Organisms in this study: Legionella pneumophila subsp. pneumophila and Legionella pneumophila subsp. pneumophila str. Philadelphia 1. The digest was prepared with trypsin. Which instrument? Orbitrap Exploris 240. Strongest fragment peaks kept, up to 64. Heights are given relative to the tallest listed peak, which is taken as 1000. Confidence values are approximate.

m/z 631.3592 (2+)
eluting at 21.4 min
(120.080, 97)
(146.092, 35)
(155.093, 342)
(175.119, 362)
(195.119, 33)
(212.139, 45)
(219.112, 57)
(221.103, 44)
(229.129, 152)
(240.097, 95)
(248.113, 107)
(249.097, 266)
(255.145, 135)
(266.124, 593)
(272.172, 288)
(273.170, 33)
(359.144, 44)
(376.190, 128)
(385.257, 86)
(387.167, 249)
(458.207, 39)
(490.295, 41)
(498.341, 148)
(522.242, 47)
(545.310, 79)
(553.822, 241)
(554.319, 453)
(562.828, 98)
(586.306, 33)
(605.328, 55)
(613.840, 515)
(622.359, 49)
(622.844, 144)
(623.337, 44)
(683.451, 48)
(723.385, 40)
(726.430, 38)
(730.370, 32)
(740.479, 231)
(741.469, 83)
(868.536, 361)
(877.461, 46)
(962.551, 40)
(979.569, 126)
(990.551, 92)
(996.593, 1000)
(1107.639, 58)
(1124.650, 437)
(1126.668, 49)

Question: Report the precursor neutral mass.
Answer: The m/z less the proton mass (1.00728), all multiplied by 2, is 1260.704 Da.

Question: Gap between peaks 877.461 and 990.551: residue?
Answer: For a gap of 113.090, the match is leucine or isoleucine (L/I), with residue mass 113.084.

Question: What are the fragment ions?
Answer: 175.119 = y1; 248.113 = b2-18; 249.097 = b2-17; 255.145 = y2-17; 266.124 = b2; 272.172 = y2; 385.257 = y3; 490.295 = y8-17^2; 498.341 = y4; 522.242 = b4; 554.319 = y9-17^2; 562.828 = y9^2; 622.359 = precursor-18^2; 622.844 = precursor-17^2; 683.451 = y5; 740.479 = y6; 868.536 = y7; 877.461 = b7; 962.551 = a8; 979.569 = y8-17; 990.551 = b8; 996.593 = y8; 1107.639 = y9-17; 1124.650 = y9

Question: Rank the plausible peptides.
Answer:
* HQQQGK[Carbamidomethyl]LLPR, probability 90%

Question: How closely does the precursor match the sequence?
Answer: We calculate m/z 631.3598, so the error is -1.0 ppm.